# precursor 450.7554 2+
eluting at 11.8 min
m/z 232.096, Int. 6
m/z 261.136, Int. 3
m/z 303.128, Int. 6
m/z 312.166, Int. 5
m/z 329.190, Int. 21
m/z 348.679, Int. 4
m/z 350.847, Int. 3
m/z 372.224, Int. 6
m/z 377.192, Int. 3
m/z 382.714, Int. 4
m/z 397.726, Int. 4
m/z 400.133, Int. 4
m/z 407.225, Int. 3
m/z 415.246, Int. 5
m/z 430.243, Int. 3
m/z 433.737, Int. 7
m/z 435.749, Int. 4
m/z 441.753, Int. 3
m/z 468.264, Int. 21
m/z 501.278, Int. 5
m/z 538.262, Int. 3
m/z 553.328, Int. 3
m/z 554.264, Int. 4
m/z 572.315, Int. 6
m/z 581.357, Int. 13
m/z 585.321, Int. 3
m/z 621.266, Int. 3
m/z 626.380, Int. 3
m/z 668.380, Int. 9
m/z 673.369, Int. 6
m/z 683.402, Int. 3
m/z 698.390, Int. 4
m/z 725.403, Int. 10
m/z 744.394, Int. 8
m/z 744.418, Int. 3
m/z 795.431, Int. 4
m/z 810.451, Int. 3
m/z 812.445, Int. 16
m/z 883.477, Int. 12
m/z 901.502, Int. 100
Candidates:
- ASGSLRPGR | 90%
Mods: none
Calculated monoisotopic mass: 899.4937 Da
Precursor error: +2.8 ppm
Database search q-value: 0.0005
Source protein: Uncharacterized protein (CCNA_03014, A0A0H3CB71)
Location: 93-101
Order not fixed by the main ion series: A1-S4, L5-R6, P7-R9
Interpreted peaks:
329.190,y3+
303.128,b4+
572.315,b6+
312.166,y3-NH3+
468.264,y4-NH3+
581.357,y5-NH3+
668.380,y6-NH3+
725.403,y7-NH3+
812.445,y8-NH3+
441.753,precursor-H2O++

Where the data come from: Material from Caulobacter vibrioides NA1000 was analysed. The sample was digested using trypsin. What were the spectra measured on? timsTOF Pro.